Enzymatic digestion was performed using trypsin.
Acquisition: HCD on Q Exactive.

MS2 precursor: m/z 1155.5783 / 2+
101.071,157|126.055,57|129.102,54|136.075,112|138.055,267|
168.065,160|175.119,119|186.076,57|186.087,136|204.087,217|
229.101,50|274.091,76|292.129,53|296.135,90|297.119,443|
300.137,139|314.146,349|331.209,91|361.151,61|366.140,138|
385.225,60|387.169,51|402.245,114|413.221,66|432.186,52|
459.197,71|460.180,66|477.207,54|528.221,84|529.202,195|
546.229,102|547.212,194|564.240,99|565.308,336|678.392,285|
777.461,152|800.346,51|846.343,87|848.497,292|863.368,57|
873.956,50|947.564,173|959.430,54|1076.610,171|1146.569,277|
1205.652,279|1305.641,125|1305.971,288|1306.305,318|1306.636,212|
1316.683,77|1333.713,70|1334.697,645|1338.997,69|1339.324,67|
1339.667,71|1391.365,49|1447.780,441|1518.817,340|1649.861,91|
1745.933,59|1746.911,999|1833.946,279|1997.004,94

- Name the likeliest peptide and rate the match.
  * QGQYSPMAIEEQ[Deamidated]VAVIYAGVR | near certain

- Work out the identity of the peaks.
  101.071 a1, 136.075 imm. Y, 175.119 y1, 186.087 b2, 229.101 PM internal, 292.129 QY internal, 296.135 b3-H2O, 297.119 b3-NH3, 300.137 PMA internal, 314.146 b3, 331.209 y3, 387.169 SPMA internal, 402.245 y4, 413.221 PMAI internal, 459.197 b4-H2O, 460.180 b4-NH3, 477.207 b4, 546.229 b5-H2O, 547.212 b5-NH3, 564.240 b5, 565.308 y5, 678.392 y6, 777.461 y7, 846.343 b8-NH3, 848.497 y8, 863.368 b8, 873.956 y16++, 947.564 y9, 959.430 b9-NH3, 1076.610 y10, 1146.569 parent-H2O++, 1205.652 y11, 1316.683 y12-H2O, 1334.697 y12, 1447.780 y13, 1518.817 y14, 1649.861 y15, 1746.911 y16, 1833.946 y17, 1997.004 y18

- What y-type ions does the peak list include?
  y1, y3, y4, y5, y6, y7, y8, y9, y10, y11, y12, y13, y14, y15, y16, y17 and y18.

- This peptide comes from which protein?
  ATP synthase F(1) complex subunit alpha, mitochondrial (ATP5F1A, P25705), residues 473 to 493.